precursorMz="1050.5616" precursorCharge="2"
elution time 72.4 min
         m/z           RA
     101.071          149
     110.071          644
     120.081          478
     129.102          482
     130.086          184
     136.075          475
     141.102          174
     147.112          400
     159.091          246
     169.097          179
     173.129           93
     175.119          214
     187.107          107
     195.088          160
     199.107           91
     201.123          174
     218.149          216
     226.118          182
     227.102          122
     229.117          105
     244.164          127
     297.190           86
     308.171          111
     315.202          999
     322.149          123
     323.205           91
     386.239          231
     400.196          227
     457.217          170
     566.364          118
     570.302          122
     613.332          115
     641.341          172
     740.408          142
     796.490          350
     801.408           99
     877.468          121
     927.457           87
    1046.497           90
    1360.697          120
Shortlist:
* YVHGIAVHWYLDFLAPAK, probability 99%
Modified residues: none
Chemical formula: C104H146N24O23
Monoisotopic mass: 2099.0993 Da
Mass error: +4.5 ppm
Intensity explained: 75%
Bonds covered: 10 of 17
Source protein: Lysosomal acid glucosylceramidase (GBA1, P04062)
Stretches of unproven order: Y1-H3, W9-L14
Explained peaks: 110.071 -> imm H; 120.081 -> imm F; 129.102 -> y(1)-H2O; 130.086 -> y(1)-NH3; 136.075 -> imm Y; 141.102 -> AP-CO internal; 147.112 -> y(1); 159.091 -> imm W; 169.097 -> AP internal; 195.088 -> HG internal; 201.123 -> y(2)-NH3; 218.149 -> y(2); 229.117 -> LD internal; 297.190 -> y(3)-H2O; 308.171 -> HGI internal; 315.202 -> y(3); 386.239 -> y(4); 400.196 -> b(3); 457.217 -> b(4); 570.302 -> b(5); 641.341 -> b(6); 740.408 -> b(7); 877.468 -> b(8); 1360.697 -> y(11)

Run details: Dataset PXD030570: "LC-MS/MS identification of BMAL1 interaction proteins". Species: Homo sapiens. Digestion of the proteins employed trypsin. Instrument: Q Exactive; fragmentation: HCD.